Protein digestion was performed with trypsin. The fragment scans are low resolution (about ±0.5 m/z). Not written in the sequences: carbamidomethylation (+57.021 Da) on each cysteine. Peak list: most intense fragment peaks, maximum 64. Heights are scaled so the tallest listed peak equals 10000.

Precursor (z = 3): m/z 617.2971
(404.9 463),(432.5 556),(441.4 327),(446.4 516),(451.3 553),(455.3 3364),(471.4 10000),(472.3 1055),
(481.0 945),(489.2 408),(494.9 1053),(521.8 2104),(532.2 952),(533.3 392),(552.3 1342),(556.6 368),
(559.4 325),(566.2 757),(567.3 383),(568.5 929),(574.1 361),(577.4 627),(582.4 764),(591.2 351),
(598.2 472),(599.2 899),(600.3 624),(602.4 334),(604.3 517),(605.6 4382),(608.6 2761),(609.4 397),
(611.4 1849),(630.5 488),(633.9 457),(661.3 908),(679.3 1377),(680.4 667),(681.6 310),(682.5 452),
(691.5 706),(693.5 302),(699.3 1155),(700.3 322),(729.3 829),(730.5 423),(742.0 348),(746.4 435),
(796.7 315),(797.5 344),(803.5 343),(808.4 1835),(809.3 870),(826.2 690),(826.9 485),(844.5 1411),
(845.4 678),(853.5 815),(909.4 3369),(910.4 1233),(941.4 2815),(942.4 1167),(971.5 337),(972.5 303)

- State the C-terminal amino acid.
  The residue is arginine (R).

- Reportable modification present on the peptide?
  No, there is none to report.

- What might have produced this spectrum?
    RLDFFETPDYDYLR, almost certain

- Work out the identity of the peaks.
  471.4 is y7^2; 909.4 is b7; 455.3 is b7^2; 941.4 is y7; 521.8 is y8^2; 611.4 is precursor-H2O^3; 808.4 is b6; 844.5 is y6; 679.3 is b5; 552.3 is b9-H2O^2; 910.4 is b7 13C; 942.4 is y7 13C; 494.9 is b8-H2O^2; 532.2 is b4; 661.3 is b5-H2O; 809.3 is b6 13C; 729.3 is y5; 566.2 is y4; 845.4 is y6 13C; 680.4 is b5 13C; 730.5 is y5 13C; 533.3 is b4 13C